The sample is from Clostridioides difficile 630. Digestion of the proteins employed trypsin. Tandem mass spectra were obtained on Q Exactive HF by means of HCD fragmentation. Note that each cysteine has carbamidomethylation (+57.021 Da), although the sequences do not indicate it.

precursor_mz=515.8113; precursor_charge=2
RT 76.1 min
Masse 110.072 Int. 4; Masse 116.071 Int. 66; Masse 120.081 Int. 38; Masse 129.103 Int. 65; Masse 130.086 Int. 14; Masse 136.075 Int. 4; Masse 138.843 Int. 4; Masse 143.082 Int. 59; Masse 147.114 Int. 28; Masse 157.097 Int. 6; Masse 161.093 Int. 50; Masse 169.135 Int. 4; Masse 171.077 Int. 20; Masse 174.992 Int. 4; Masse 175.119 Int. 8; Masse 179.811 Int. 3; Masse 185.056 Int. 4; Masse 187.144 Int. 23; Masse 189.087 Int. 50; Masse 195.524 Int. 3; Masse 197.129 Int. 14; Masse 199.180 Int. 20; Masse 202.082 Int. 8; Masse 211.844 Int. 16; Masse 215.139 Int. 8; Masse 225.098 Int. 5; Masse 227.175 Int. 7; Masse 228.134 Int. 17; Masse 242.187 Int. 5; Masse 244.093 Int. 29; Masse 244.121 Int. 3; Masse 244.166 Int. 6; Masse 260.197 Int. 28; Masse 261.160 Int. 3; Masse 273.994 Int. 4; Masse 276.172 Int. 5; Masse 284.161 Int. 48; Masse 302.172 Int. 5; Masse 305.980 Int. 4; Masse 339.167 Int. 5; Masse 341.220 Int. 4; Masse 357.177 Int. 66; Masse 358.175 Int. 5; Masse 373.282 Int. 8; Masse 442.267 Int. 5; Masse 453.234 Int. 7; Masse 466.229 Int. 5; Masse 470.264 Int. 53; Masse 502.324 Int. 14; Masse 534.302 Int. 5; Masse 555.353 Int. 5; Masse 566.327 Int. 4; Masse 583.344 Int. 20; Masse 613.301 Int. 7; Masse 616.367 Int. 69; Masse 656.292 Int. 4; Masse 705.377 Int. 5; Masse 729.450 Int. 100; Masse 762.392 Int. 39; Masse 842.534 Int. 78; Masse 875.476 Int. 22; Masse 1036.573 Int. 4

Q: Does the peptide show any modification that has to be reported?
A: No, none.

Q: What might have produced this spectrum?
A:
  STLLNELIK - almost certain, 99%

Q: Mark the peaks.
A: 129.103: y1-H2O, 130.086: y1-NH3, 147.114: y1, 161.093: a2, 171.077: b2-H2O, 187.144: int(TL-CO), 189.087: b2, 197.129: int(TL-H2O), 199.180: int(LL-CO), 215.139: int(TL), 227.175: int(LL), 228.134: int(LN), 242.187: y2-H2O, 244.093: int(NE), 260.197: y2, 284.161: b3-H2O, 302.172: b3, 339.167: int(LNE-H2O), 341.220: int(LLN), 357.177: int(LNE), 373.282: y3, 442.267: int(TLLN), 470.264: int(LLNE), 502.324: y4, 616.367: y5, 729.450: y6, 842.534: y7

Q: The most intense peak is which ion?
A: Ion: y6. m/z: 729.450. Corresponds to the last 6 residues (LNELIK), charge 1+.

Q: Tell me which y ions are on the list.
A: y1, y2, y3, y4, y5, y6 and y7.

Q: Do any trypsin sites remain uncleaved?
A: No site was missed.